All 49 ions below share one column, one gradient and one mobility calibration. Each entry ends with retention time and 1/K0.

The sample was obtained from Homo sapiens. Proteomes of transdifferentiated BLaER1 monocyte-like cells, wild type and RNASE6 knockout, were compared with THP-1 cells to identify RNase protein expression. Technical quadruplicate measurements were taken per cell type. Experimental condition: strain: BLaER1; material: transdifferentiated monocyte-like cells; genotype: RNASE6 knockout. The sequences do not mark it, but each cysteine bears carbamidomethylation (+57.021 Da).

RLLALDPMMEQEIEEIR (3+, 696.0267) RT 81.8 min; 1/K0 = 0.884
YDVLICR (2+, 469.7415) RT 37.6 min; 1/K0 = 0.791
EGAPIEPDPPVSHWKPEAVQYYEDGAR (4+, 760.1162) RT 65.1 min; 1/K0 = 0.908
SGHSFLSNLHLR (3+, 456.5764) RT 43.7 min; 1/K0 = 0.763
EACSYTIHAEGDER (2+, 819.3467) RT 15.6 min; 1/K0 = 1.043
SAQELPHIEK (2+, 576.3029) RT 18.6 min; 1/K0 = 0.907
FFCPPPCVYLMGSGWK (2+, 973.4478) RT 85.1 min; 1/K0 = 1.151
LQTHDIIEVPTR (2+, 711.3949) RT 40.9 min; 1/K0 = 0.996
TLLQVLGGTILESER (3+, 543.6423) RT 88.1 min; 1/K0 = 0.869
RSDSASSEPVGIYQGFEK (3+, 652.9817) RT 43.9 min; 1/K0 = 0.862
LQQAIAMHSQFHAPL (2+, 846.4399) RT 54.1 min; 1/K0 = 1.095
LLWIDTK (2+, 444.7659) RT 61.2 min; 1/K0 = 0.794
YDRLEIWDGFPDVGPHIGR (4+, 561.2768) RT 78.3 min; 1/K0 = 0.855
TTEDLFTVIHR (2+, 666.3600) RT 58.0 min; 1/K0 = 0.973
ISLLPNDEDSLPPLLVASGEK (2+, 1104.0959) RT 87.0 min; 1/K0 = 1.239
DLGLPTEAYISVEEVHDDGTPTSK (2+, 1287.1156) RT 75.2 min; 1/K0 = 1.449
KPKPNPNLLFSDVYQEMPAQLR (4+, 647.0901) RT 77.6 min; 1/K0 = 0.862
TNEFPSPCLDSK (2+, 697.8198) RT 41.6 min; 1/K0 = 0.956
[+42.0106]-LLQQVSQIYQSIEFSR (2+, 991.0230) RT 92.9 min; 1/K0 = 1.176
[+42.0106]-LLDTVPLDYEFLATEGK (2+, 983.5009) RT 92.2 min; 1/K0 = 1.162
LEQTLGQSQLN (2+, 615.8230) RT 35.6 min; 1/K0 = 0.929
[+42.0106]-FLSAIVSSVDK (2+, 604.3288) RT 92.2 min; 1/K0 = 0.887
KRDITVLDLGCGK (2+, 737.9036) RT 41.6 min; 1/K0 = 1.027
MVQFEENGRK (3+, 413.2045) RT 12.2 min; 1/K0 = 0.723
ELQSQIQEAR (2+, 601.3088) RT 17.8 min; 1/K0 = 0.899
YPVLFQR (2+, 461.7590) RT 47.9 min; 1/K0 = 0.806
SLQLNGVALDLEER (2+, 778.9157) RT 33.5 min; 1/K0 = 1.033
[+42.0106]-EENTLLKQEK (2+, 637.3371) RT 29.4 min; 1/K0 = 0.939
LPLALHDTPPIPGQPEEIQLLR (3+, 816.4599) RT 80.9 min; 1/K0 = 0.954
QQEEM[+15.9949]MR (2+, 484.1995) RT 3.1 min; 1/K0 = 0.802
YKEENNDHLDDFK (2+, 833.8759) RT 15.2 min; 1/K0 = 1.023
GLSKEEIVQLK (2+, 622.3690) RT 32.3 min; 1/K0 = 0.941
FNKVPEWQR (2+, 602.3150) RT 25.8 min; 1/K0 = 0.919
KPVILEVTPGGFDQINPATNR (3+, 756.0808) RT 69.6 min; 1/K0 = 0.903
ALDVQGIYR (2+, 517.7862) RT 43.4 min; 1/K0 = 0.833
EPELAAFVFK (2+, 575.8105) RT 77.0 min; 1/K0 = 0.892
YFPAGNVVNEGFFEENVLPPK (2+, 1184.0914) RT 84.7 min; 1/K0 = 1.274
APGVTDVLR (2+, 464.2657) RT 36.2 min; 1/K0 = 0.810
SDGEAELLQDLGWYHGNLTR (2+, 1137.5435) RT 81.9 min; 1/K0 = 1.324
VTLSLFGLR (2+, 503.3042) RT 78.4 min; 1/K0 = 0.848
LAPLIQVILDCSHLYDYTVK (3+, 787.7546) RT 93.0 min; 1/K0 = 0.944
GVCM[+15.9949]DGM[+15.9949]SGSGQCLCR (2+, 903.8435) RT 13.7 min; 1/K0 = 1.049
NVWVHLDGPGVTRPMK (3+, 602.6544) RT 48.0 min; 1/K0 = 0.863
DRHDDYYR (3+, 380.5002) RT 6.0 min; 1/K0 = 0.697
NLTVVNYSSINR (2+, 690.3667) RT 46.5 min; 1/K0 = 0.973
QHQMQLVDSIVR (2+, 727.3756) RT 44.6 min; 1/K0 = 0.995
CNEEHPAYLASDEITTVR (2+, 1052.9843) RT 44.8 min; 1/K0 = 1.175
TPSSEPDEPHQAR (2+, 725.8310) RT 6.6 min; 1/K0 = 0.978
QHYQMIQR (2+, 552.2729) RT 9.8 min; 1/K0 = 0.893